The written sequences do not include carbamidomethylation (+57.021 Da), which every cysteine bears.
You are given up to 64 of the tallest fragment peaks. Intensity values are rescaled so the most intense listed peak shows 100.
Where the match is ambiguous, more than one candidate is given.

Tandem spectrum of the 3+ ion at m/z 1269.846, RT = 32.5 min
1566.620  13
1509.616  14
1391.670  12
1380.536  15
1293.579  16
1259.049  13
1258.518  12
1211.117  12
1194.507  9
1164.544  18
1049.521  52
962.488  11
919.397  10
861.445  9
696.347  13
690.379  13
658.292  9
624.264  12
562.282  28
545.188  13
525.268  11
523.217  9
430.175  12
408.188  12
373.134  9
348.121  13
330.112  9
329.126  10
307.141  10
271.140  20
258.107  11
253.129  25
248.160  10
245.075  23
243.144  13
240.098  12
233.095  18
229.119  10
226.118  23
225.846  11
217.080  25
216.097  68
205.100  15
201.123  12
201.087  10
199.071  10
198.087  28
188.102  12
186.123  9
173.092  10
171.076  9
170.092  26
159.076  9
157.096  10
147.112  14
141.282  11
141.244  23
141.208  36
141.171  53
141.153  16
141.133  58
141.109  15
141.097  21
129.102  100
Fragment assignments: 147.112 = y_1 | 248.160 = y_2 | 562.282 = y_5 | 690.379 = y_6 | 861.445 = y_8 | 962.488 = y_9 | 1049.521 = y_10 | 525.268 = y_10^2 | 1164.544 = y_11 | 1293.579 = y_12 | 919.397 = y_17^2 | 1258.518 = y_23^2 | 1566.620 = y_28^2 | 216.097 = b_3 | 129.102 = y_1-18 | 198.087 = b_3-18 | 329.126 = b_4-18 | 430.175 = b_5-18 | 658.292 = b_7-18 | 188.102 = a_3 | 330.112 = int MTD-18 | 348.121 = int MTD | 373.134 = int DEQ
Putative peptide: GGTMTDLDEQEDESMETTGKDEDEN[+0.9840]STGNKGEQTK
Conf.: 90%
Molecular formula: C147H235N41O73S2 | Calculated monoisotopic mass: 3806.5378 Da | Source protein: SWI/SNF complex subunit SMARCC2 (SMARCC2, Q8TAQ2)

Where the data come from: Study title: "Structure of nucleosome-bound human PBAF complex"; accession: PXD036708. Organism of origin: Homo sapiens. Recorded for this sample: strain: Expi293F; material: purified recombinant PBAF complex bound to acetylated nucleosome; treatment: DSS cross-linking with ADP-BeF3. Proteolysis: trypsin. The fragmentation method was HCD, and the measurements were made on Q Exactive.